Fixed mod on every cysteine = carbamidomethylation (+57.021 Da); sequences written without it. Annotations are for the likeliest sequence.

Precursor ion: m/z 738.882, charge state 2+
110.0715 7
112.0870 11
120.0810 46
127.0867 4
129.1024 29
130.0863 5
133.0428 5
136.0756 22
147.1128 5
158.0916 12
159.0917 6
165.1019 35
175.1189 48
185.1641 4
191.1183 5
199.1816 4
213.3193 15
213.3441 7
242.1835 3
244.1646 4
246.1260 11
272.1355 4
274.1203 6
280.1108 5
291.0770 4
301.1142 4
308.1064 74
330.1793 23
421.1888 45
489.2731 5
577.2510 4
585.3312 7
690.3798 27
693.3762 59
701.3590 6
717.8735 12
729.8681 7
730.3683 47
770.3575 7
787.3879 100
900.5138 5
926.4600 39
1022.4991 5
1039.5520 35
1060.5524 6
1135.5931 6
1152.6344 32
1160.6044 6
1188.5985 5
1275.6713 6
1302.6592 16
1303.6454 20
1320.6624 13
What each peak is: 175.1189 y1 | 577.2510 y4 | 787.3879 y6 | 585.3312 y9++ | 308.1064 b2 | 421.1888 b3 | 690.3798 b5 | 900.5138 b7 | 1060.5524 b8 | 1188.5985 b9 | 158.0916 y1-NH3 | 272.1355 y2-NH3 | 770.3575 y6-NH3 | 926.4600 y7-NH3 | 1039.5520 y8-NH3 | 1152.6344 y9-NH3 | 280.1108 a2 | 1160.6044 a9 | 729.8681 parent-H2O++ | 730.3683 parent-NH3++ | 246.1260 int. CL-CO | 274.1203 int. CL | 112.0870 R-NH3 immonium | 120.0810 F immonium | 133.0428 C(cam) immonium
Rank 1: FCLIRPLCQNR, 99%
Modified residues: only the fixed ones
Formula: C63H105N21O16S2
Monoisotopic mass: 1475.7490 Da
Protein: Uncharacterized protein (DPMN_181099, A0A9D4DCV8)
Species: Dreissena polymorpha
Observed mass: 1475.749 Da
Order taken from the database: F1-C2, I4-R5, P6-L7

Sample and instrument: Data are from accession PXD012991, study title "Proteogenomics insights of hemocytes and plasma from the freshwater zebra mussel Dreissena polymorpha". Source organism: Dreissena polymorpha. Proteolysis was carried out with trypsin. Spectra were acquired on Q Exactive.